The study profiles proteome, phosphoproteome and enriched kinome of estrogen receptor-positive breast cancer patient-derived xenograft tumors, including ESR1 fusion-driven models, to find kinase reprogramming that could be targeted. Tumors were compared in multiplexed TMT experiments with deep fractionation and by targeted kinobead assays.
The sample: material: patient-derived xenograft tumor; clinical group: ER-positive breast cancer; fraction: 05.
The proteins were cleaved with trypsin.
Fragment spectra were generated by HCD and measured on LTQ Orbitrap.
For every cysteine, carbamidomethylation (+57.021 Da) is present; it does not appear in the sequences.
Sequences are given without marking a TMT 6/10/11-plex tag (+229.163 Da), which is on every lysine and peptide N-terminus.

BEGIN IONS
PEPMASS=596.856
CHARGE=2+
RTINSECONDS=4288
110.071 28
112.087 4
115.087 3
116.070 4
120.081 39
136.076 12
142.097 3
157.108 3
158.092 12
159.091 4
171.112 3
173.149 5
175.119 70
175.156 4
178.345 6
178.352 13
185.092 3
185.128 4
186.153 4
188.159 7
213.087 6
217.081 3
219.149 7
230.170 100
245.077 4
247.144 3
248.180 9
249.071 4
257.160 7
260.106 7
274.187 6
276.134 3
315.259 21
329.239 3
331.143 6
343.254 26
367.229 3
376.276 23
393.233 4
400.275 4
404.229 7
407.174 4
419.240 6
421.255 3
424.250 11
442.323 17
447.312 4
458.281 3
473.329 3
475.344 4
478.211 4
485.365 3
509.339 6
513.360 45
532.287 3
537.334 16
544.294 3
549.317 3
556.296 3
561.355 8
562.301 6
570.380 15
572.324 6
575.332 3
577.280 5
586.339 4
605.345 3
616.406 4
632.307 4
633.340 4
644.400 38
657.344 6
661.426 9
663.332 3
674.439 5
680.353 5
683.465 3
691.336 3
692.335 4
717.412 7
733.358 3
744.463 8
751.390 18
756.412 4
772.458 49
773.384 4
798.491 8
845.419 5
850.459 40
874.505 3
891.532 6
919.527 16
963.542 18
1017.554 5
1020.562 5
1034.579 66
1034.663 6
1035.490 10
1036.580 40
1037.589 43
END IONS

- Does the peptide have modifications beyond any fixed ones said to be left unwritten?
  No modifications to list.

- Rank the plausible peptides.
  IVAMQFVR
Conf.: almost certain
Other possibilities: none in contention

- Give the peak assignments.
  R-17 immonium = 112.087, F immonium = 120.081, y1-18 = 157.108, y1-17 = 158.092, y1 = 175.119, cleaved tag = 230.170, y2-17 = 257.160, y2 = 274.187, a1 = 315.259, internal AMQ = 331.143, b1 = 343.254, y3-17 = 404.229, internal MQF = 407.174, y3 = 421.255, b2 = 442.323, internal AMQF = 478.211, a3 = 485.365, b3 = 513.360, y4-17 = 532.287, y4 = 549.317, a4 = 616.406, b4 = 644.400, y5-17 = 663.332, y5 = 680.353, a5 = 744.463, y6 = 751.390, b5 = 772.458, y7 = 850.459, a6 = 891.532, b6 = 919.527

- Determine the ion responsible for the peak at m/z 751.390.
  Peak m/z 751.390 -> y6: the last 6 residues (AMQFVR), charge 1+.

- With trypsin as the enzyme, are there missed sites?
  No site was missed.

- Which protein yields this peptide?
  Dihydropyrimidine dehydrogenase [NADP(+)] (DPYD, Q12882, Homo sapiens), residues 403 to 410; it is shared, with other genes numbering 1.